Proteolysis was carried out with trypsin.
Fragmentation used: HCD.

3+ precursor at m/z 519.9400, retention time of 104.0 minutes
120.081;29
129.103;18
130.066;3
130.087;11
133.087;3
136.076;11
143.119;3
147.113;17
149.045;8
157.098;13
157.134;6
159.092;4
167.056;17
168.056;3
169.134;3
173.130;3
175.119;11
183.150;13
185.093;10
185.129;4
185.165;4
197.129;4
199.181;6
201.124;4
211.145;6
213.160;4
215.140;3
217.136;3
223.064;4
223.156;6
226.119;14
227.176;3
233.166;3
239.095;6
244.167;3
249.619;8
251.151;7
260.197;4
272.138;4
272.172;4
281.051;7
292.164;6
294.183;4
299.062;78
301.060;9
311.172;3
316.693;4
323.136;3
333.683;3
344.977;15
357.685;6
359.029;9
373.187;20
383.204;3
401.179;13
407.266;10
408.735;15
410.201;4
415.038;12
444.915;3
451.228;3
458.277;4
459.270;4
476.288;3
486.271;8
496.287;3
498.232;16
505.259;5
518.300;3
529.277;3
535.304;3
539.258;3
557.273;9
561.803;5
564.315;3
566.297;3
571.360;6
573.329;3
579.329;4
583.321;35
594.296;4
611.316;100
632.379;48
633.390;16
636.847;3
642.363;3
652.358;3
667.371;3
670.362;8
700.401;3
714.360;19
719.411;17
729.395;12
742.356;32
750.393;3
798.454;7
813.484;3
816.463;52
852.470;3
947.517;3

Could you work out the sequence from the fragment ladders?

Precursor at m/z 519.9400 and 3+, hence neutral mass 1556.798 Da.

y ions in order from the C-terminus, measured from water plus a proton (19.018):
y1 147.113: +128.095 = K
y2 260.197: +113.084 = L/I
y3 407.266: +147.069 = F
y5 632.379: +225.113 = perhaps P + Q (order unknown)
y6 719.411: +87.032 = S
y7 816.463: +97.052 = P
Step from the final y ion to the whole peptide (MH+): 741.34 = residues left unassigned

The b ions, taken from the N-terminus, build up from a proton (1.007):
b2 272.138: +271.131 = perhaps D + R (order unknown)
b3 401.179: +129.041 = E
b4 498.232: +97.053 = P
b5 611.316: +113.084 = L/I
b6 742.356: +131.040 = M

Sequence with mass gaps: [gap 271.131]EPLMPS[gap 225.113]FLK. I and L are not distinguished.

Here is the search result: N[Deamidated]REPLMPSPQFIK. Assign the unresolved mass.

N[Deamidated]R accounts for the 271.131 gap (calc. 271.128).
PQ accounts for the 225.113 gap (calc. 225.111).
Peptide mass: 1556.802 Da (calculated).

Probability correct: 99%
Annotated peaks: 120.08 is imm F, 129.10 is y1-H2O, 130.09 is y1-NH3, 147.11 is y1, 157.10 is int(PS-CO), 183.15 is int(PL-CO), 185.09 is int(PS), 211.15 is int(PL), 226.12 is int(PQ), 249.62 is b4++, 260.20 is y2, 272.14 is b2, 316.69 is y5++, 373.19 is a3, 383.20 is int(REP), 401.18 is b3, 407.27 is y3, 408.74 is y7++, 486.27 is int(PQFI), 496.29 is int(REPL), 498.23 is b4, 518.30 is y4-NH3, 557.27 is int(PSPQF), 579.33 is y10++, 583.32 is a5, 594.30 is b5-NH3, 611.32 is b5, 632.38 is y5, 670.36 is int(PSPQFI), 714.36 is a6, 719.41 is y6, 742.36 is b6, 798.45 is y7-H2O, 816.46 is y7